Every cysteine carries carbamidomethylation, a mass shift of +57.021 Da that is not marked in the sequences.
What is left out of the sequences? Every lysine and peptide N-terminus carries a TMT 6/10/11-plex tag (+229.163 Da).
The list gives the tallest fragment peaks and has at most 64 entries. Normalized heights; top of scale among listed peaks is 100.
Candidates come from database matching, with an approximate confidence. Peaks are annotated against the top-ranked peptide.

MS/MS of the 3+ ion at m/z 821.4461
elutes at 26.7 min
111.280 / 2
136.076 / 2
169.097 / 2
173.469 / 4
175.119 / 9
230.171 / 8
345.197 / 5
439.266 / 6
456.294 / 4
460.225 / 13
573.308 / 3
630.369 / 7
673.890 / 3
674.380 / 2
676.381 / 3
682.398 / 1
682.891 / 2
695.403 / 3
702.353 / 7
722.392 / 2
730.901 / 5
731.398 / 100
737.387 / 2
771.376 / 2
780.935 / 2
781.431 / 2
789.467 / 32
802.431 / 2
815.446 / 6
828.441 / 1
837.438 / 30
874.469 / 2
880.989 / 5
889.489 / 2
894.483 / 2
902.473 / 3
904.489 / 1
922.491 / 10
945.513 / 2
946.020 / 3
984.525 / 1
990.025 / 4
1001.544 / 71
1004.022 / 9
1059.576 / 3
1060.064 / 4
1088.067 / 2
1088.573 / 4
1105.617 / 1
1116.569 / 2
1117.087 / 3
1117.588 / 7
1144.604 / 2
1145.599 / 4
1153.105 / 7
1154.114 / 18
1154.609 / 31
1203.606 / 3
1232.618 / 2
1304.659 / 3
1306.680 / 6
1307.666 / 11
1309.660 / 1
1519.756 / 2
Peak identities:
ion	m/z
y(1)	175.119
y(4)	456.294
y(6)	676.381
y(7)	789.467
y(8)	904.489
y(9)	1001.544
y(10)	1116.569
y(11)	1203.606
y(12)²⁺	780.935
y(14)²⁺	880.989
y(15)²⁺	945.513
y(17)²⁺	1059.576
b(1)	345.197
b(2)	460.225
b(3)	573.308
b(4)	702.353
b(6)	902.473
b(7)²⁺	630.369
b(8)²⁺	673.890
b(9)²⁺	731.398
b(11)²⁺	837.438
b(13)²⁺	922.491
b(14)²⁺	1004.022
b(16)²⁺	1088.067
b(17)²⁺	1144.604
y(4)-NH3	439.266
y(9)-NH3	984.525
b(5)-H2O	771.376
b(9)-H2O²⁺	722.392
b(11)-H2O²⁺	828.441
a(6)	874.469
precursor-H2O³⁺	815.446
internal PA	169.097
Y immonium	136.076
tag ion	230.171
y(12)²⁺ iso1	781.431
y(15)²⁺ iso1	946.020
b(16)²⁺ iso1	1088.573
Assignment: DDIESLKSDPDIGYPAIR
ID confidence: secure
Modified residues: only the fixed ones
Chemical formula: C103[13C]8H178N24[15N]2O36
Monoisotopic mass: 2461.3106 Da
Error: +2.4 ppm
Explained intensity: 74%
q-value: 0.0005
Species: Chlamydomonas reinhardtii
Neutral mass: 2461.316 Da
Order taken from the database: S5-L6, P15-A16

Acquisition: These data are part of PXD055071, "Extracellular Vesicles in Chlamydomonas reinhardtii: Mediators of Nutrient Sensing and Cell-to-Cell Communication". The sample was obtained from Chlamydomonas reinhardtii. The digest was prepared with trypsin. The measurements used Orbitrap Fusion as the mass spectrometer and HCD for fragmentation.